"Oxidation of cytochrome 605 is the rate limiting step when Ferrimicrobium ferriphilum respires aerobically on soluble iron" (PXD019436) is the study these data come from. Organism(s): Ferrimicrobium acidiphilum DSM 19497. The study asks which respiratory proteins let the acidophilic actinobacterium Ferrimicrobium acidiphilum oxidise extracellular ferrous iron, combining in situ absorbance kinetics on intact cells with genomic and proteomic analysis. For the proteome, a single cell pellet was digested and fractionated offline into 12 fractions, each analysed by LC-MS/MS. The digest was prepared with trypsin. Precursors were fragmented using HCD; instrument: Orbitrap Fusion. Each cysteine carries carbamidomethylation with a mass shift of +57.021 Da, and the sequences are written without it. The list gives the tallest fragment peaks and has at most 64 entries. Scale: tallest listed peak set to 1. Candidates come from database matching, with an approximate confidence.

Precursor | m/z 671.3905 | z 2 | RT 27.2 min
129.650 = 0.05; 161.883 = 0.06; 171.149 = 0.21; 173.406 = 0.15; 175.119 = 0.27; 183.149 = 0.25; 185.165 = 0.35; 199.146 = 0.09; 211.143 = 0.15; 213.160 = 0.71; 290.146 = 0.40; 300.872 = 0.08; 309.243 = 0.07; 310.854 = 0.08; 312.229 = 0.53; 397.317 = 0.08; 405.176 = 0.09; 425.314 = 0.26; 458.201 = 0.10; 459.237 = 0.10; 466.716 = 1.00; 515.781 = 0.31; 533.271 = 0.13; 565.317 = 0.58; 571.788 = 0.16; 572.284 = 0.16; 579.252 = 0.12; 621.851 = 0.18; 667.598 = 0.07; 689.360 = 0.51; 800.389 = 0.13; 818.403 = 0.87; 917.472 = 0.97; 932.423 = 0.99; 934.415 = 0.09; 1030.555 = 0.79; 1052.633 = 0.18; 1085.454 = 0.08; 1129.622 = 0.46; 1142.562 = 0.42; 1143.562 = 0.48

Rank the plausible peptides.
1. VLVLVEGVKDDR: 99%

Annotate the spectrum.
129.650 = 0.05 ?; 161.883 = 0.06 ?; 171.149 = 0.21 ?; 173.406 = 0.15 ?; 175.119 = 0.27 y1; 183.149 = 0.25 ?; 185.165 = 0.35 a2; 199.146 = 0.09 ?; 211.143 = 0.15 ?; 213.160 = 0.71 b2; 290.146 = 0.40 y2; 300.872 = 0.08 ?; 309.243 = 0.07 ?; 310.854 = 0.08 ?; 312.229 = 0.53 b3; 397.317 = 0.08 a4; 405.176 = 0.09 y3; 425.314 = 0.26 b4; 458.201 = 0.10 ?; 459.237 = 0.10 y8++; 466.716 = 1.00 ?; 515.781 = 0.31 y9++; 533.271 = 0.13 y4; 565.317 = 0.58 y10++; 571.788 = 0.16 ?; 572.284 = 0.16 ?; 579.252 = 0.12 ?; 621.851 = 0.18 y11++; 667.598 = 0.07 ?; 689.360 = 0.51 y6; 800.389 = 0.13 y7-H2O; 818.403 = 0.87 y7; 917.472 = 0.97 y8; 932.423 = 0.99 ?; 934.415 = 0.09 ?; 1030.555 = 0.79 y9; 1052.633 = 0.18 b10; 1085.454 = 0.08 ?; 1129.622 = 0.46 y10; 1142.562 = 0.42 ?; 1143.562 = 0.48 ?

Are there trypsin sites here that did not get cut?
1 in total, after K9.